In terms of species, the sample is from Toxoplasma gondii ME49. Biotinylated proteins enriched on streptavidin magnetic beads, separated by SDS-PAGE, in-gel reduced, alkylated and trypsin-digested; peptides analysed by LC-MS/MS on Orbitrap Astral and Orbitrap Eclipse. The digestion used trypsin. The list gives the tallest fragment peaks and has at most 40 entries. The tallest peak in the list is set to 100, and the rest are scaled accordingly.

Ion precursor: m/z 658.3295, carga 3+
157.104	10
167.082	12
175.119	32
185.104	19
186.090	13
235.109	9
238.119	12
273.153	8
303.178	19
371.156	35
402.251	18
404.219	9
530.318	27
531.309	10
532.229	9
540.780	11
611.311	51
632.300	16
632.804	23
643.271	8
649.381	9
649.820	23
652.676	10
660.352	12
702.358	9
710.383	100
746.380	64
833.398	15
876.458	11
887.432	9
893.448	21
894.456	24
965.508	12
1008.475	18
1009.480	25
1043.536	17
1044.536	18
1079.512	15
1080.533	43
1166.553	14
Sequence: RPLEDVPSADFSEQVQR 99%
Modified residues: none
Monoisotopic mass: 1971.9650 Da
Backbone bonds with an ion: 10 of 16
Order taken from the database: R1-D5, S12-Q14
Peak assignments:
| m/z | ion |
|---|---|
| 175.119 | y1 |
| 303.178 | y2 |
| 402.251 | y3 |
| 746.380 | y6 |
| 893.448 | y7 |
| 1008.475 | y8 |
| 1079.512 | y9 |
| 1166.553 | y10 |
| 632.300 | y11 2+ |
| 611.311 | b5 |
| 710.383 | b6 |
| 404.219 | b7 2+ |
| 965.508 | b9 |
| 1080.533 | b10 |
| 876.458 | b8-H2O |
| 235.109 | int. FS |
| 371.156 | int. PSAD |
| 632.804 | y11 2+ iso1 |